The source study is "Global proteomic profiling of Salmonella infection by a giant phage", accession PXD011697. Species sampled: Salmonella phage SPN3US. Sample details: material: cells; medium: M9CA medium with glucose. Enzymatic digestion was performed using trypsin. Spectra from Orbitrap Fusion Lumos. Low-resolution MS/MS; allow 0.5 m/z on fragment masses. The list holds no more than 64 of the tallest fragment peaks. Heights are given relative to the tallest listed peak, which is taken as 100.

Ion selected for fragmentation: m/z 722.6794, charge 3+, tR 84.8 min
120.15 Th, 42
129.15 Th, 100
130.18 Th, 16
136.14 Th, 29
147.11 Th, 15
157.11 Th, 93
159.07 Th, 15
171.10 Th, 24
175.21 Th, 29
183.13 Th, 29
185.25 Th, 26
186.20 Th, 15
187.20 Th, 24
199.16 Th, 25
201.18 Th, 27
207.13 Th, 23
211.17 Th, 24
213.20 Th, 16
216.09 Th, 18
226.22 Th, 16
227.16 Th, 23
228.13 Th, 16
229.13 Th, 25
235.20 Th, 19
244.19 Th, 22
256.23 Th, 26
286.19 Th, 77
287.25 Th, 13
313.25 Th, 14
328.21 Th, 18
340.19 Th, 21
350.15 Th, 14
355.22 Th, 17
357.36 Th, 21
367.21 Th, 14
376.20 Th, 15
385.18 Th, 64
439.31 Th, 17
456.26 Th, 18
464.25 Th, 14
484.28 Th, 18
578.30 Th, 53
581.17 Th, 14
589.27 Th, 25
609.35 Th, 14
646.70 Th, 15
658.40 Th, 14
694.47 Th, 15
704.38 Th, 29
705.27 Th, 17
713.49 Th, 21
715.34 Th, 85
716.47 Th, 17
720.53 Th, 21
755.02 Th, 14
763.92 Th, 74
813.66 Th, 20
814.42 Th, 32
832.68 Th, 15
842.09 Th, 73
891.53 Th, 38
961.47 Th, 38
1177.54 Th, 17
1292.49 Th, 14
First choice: GVEVVGVSFDSEFVHNAW[Dioxidation]R (confidence 85%); alternatively anything else (confidence 15%)
PTMs: dioxidation on W18; Mass error: -0.7 ppm; Matched intensity: 58%; Cleavages seen: 15 of 18; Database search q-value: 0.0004; Neutral mass: 2165.016 Da; Order not shown by the fragments: G1-V2, S11-E12, A17-W18
Interpreted peaks:
120.15 Th, 42 [imm. F]
129.15 Th, 100 [a2+]
130.18 Th, 16 [unknown]
136.14 Th, 29 [unknown]
147.11 Th, 15 [unknown]
157.11 Th, 93 [b2+]
159.07 Th, 15 [unknown]
171.10 Th, 24 [unknown]
175.21 Th, 29 [y1+]
183.13 Th, 29 [unknown]
185.25 Th, 26 [unknown]
186.20 Th, 15 [unknown]
187.20 Th, 24 [unknown]
199.16 Th, 25 [unknown]
201.18 Th, 27 [unknown]
207.13 Th, 23 [unknown]
211.17 Th, 24 [unknown]
213.20 Th, 16 [unknown]
216.09 Th, 18 [unknown]
226.22 Th, 16 [unknown]
227.16 Th, 23 [unknown]
228.13 Th, 16 [unknown]
229.13 Th, 25 [unknown]
235.20 Th, 19 [unknown]
244.19 Th, 22 [unknown]
256.23 Th, 26 [unknown]
286.19 Th, 77 [b3+]
287.25 Th, 13 [unknown]
313.25 Th, 14 [unknown]
328.21 Th, 18 [unknown]
340.19 Th, 21 [unknown]
350.15 Th, 14 [unknown]
355.22 Th, 17 [unknown]
357.36 Th, 21 [unknown]
367.21 Th, 14 [b4-H2O+]
376.20 Th, 15 [y2-NH3+]
385.18 Th, 64 [b4+]
439.31 Th, 17 [unknown]
456.26 Th, 18 [a5+]
464.25 Th, 14 [y3+]
484.28 Th, 18 [b5+]
578.30 Th, 53 [y4+]
581.17 Th, 14 [unknown]
589.27 Th, 25 [y9++]
609.35 Th, 14 [unknown]
646.70 Th, 15 [y10++]
658.40 Th, 14 [unknown]
694.47 Th, 15 [unknown]
704.38 Th, 29 [unknown]
705.27 Th, 17 [unknown]
713.49 Th, 21 [unknown]
715.34 Th, 85 [y5+]
716.47 Th, 17 [y5+ iso1]
720.53 Th, 21 [y11++]
755.02 Th, 14 [y12-H2O++]
763.92 Th, 74 [y12++]
813.66 Th, 20 [y13++]
814.42 Th, 32 [y6+]
832.68 Th, 15 [unknown]
842.09 Th, 73 [y14++]
891.53 Th, 38 [y15++]
961.47 Th, 38 [y7+]
1177.54 Th, 17 [y9+]
1292.49 Th, 14 [y10+]